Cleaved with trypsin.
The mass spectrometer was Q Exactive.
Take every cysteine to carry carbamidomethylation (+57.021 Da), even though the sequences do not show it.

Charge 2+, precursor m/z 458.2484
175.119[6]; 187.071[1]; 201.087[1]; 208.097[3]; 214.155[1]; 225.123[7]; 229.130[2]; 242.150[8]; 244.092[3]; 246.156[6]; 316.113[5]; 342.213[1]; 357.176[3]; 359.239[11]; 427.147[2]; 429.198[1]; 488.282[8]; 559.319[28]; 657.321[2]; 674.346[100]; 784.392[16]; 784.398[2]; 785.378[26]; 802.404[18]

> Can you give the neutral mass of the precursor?
914.482 Da, the result of (m/z minus 1.00728) times 2.

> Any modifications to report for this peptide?
No modification to report.

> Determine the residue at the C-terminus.
Arginine, R.

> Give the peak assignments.
175.119 -> y1; 187.071 -> DA internal; 201.087 -> AE internal; 214.155 -> a2; 225.123 -> b2-NH3; 229.130 -> y2-NH3; 242.150 -> b2; 244.092 -> QD internal; 246.156 -> y2; 316.113 -> DAE internal; 342.213 -> y3-NH3; 357.176 -> b3; 359.239 -> y3; 429.198 -> DAEI internal; 488.282 -> y4; 559.319 -> y5; 657.321 -> y6-NH3; 674.346 -> y6; 784.392 -> y7-H2O; 785.378 -> y7-NH3; 802.404 -> y7

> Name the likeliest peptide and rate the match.
LQDAEIAR
Certainty: very high

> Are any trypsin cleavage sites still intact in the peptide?
No site was missed.

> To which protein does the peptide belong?
Protein S100-A6 (S100A6, P06703), residues 48 to 55.

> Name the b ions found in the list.
b2 and b3.